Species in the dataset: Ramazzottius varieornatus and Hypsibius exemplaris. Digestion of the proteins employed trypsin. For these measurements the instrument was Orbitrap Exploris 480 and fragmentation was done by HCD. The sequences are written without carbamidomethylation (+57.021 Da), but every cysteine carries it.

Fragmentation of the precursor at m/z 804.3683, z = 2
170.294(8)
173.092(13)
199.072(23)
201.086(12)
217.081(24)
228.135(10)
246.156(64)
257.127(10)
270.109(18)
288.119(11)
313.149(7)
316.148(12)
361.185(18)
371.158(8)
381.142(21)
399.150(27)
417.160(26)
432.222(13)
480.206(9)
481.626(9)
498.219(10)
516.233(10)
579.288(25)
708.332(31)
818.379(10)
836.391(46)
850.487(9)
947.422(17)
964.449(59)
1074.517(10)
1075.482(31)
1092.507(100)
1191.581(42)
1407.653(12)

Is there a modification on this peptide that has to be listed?
None.

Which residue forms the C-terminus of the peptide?
R = arginine.

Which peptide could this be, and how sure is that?
EASEVQQQEFADAR
P(correct): 99%

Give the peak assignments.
[(246.156, "y2"), (361.185, "y3"), (432.222, "y4"), (579.288, "y5"), (708.332, "y6"), (836.391, "y7"), (964.449, "y8"), (1092.507, "y9"), (1191.581, "y10"), (1407.653, "y12"), (201.086, "b2"), (288.119, "b3"), (417.160, "b4"), (516.233, "b5"), (818.379, "y7-H2O"), (947.422, "y8-NH3"), (1075.482, "y9-NH3"), (270.109, "b3-H2O"), (399.150, "b4-H2O"), (498.219, "b5-H2O"), (173.092, "a2"), (199.072, "int. SE-H2O"), (217.081, "int. SE"), (228.135, "int. VQ"), (257.127, "int. QQ"), (316.148, "int. SEV")]